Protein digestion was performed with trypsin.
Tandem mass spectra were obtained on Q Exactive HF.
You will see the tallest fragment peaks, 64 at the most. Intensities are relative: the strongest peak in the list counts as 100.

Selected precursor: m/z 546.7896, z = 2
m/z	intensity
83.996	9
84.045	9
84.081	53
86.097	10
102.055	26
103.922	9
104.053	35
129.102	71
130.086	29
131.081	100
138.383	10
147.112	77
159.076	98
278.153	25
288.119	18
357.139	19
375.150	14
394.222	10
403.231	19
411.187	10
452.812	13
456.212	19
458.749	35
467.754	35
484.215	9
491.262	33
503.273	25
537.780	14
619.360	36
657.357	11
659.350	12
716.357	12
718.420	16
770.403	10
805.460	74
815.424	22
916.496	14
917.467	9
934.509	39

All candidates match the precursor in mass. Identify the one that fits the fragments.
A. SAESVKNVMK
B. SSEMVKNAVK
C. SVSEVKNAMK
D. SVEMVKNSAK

Best fit: A

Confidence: 99%
Assignments: 147.112: y1 | 278.153: y2 | 491.262: y4 | 619.360: y5 | 718.420: y6 | 805.460: y7 | 403.231: y7++ | 934.509: y8 | 467.754: y8++ | 503.273: y9++ | 159.076: b2 | 288.119: b3 | 375.150: b4 | 716.357: b7 | 815.424: b8 | 129.102: y1-H2O | 130.086: y1-NH3 | 916.496: y8-H2O | 917.467: y8-NH3 | 458.749: y8-H2O++ | 357.139: b4-H2O | 456.212: b5-H2O | 131.081: a2 | 537.780: precursor-H2O++ | 84.045: immonium E-H2O | 84.081: immonium K-NH3 | 102.055: immonium E | 104.053: immonium M